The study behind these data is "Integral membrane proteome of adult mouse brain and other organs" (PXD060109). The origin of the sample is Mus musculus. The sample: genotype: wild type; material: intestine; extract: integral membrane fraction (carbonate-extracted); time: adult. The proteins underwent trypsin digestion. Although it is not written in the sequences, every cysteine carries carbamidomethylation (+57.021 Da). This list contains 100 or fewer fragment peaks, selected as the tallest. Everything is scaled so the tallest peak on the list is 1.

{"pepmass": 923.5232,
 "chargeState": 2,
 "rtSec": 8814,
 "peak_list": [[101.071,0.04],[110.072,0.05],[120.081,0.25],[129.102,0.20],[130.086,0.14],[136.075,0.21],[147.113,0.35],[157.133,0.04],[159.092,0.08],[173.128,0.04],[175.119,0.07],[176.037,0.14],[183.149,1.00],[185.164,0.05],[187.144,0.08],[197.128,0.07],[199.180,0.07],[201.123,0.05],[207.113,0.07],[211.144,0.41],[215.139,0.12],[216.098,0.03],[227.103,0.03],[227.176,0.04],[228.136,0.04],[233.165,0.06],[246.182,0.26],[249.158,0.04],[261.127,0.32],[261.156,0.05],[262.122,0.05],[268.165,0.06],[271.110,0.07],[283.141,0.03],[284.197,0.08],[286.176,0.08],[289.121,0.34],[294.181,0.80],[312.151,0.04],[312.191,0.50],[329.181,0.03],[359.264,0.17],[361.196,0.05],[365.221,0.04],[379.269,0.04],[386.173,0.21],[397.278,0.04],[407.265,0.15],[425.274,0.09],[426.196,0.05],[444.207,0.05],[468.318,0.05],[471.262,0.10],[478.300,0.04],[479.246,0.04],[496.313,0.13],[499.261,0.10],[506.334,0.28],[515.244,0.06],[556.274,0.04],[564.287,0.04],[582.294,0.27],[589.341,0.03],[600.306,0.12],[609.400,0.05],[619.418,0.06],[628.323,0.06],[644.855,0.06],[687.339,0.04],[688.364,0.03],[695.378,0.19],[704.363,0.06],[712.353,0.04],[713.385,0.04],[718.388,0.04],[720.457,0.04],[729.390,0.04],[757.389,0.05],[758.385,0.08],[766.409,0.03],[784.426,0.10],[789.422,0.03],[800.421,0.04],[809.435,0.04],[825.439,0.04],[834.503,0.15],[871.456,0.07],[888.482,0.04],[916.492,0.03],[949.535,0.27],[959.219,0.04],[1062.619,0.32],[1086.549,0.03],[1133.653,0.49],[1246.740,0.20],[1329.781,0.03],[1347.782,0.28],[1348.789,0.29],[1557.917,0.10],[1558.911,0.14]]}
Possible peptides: {"[Formyl]-M[Oxidation]IPITLALDNTLFLVK": "fairly high, 90%"}
Modified residues: formylation on the N-terminus and oxidation on M1 | Elemental formula: C86H144N18O24S | Theoretical neutral mass: 1845.0322 Da | Precursor mass error: -0.2 ppm | Intensity explained: 78% | Cleavages seen: 15 of 15 | Protein: Aminopeptidase N (Anpep, P97449) | Protein positions: 672-687 | Protein's organism: Mus musculus | Observed mass: 1845.032 Da | Order not shown by the fragments: none
Interpreted peaks:
* 147.113 = y1
* 246.182 = y2
* 359.264 = y3
* 506.334 = y4
* 619.418 = y5
* 720.457 = y6
* 834.503 = y7
* 949.535 = y8
* 1062.619 = y9
* 1133.653 = y10
* 1246.740 = y11
* 1347.782 = y12
* 1557.917 = y14
* 176.037 = b1
* 289.121 = b2
* 386.173 = b3
* 499.261 = b4
* 600.306 = b5
* 713.385 = b6
* 784.426 = b7
* 129.102 = y1-H2O
* 130.086 = y1-NH3
* 1329.781 = y12-H2O
* 271.110 = b2-H2O
* 582.294 = b5-H2O
* 695.378 = b6-H2O
* 766.409 = b7-H2O
* 261.127 = a2
* 471.262 = a4
* 183.149 = internal IP-CO
* 187.144 = internal IT-CO
* 197.128 = internal IT-H2O
* 211.144 = internal IP
* 215.139 = internal IT
* 216.098 = internal NT
* 268.165 = internal TLA-H2O
* 286.176 = internal TLA
* 294.181 = internal PIT-H2O
* 312.191 = internal PIT
* 329.181 = internal NTL
* 425.274 = internal IPIT
* 444.207 = internal LDNT
* 496.313 = internal PITLA
* 609.400 = internal PITLAL
* 120.081 = Imm-F
* 1348.789 = y12 iso1
* 1558.911 = y14 iso1